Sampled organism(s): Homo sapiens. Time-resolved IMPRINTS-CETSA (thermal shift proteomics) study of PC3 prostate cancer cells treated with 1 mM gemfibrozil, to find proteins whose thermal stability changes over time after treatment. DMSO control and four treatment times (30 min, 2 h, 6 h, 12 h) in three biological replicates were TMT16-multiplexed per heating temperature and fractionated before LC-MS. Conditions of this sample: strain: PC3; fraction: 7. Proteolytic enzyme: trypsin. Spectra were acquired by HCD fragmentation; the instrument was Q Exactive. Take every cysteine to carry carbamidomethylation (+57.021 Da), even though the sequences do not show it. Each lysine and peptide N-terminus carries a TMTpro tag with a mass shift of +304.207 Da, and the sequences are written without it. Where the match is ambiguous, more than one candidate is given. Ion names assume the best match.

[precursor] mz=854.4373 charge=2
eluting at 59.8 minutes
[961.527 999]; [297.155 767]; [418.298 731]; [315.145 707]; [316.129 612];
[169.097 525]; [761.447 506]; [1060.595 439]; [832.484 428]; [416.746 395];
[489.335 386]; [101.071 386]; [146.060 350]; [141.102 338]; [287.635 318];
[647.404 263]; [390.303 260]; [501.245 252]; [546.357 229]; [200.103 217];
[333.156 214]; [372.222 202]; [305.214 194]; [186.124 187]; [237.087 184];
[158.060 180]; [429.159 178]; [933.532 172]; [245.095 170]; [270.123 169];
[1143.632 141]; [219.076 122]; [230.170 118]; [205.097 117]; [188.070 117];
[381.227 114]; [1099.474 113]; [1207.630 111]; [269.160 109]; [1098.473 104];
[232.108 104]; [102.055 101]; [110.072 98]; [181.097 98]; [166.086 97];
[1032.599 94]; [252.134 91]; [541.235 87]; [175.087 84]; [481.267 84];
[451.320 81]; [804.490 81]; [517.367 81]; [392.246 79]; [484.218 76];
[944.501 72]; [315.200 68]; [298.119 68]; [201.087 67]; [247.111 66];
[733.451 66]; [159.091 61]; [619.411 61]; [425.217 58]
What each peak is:
imm. Q: 101.071
imm. E: 102.055
internal PA-CO: 141.102
imm. W: 159.091
internal PA: 169.097
internal AQ: 200.103
internal AE: 201.087
y1: 205.097
internal M(ox)P: 245.095
internal VM(ox): 247.111
internal PAQ: 297.155
cleaved tag: 305.214
y2-H2O: 315.145
y2-NH3: 316.129
y2: 333.156
a1: 390.303
b1: 418.298
y4-NH3: 484.218
b2: 489.335
y4: 501.245
b3: 546.357
a4: 619.411
b4: 647.404
a5: 733.451
b5: 761.447
a6: 804.490
b6: 832.484
a7: 933.532
b7-NH3: 944.501
b7: 961.527
a8: 1032.599
b8: 1060.595
b9-CH4SO: 1143.632
b9: 1207.630
Suggested sequence: IAGTNAEVM(ox)PAQW
Confidence: 99%
Formula: C69[13C]7H119N17[15N]2O23S
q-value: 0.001
From protein: Glutamine synthetase (GLUL, P15104)
Protein's organism: Homo sapiens
Measured neutral mass: 1706.860 Da
Order not shown by the fragments: P10-A11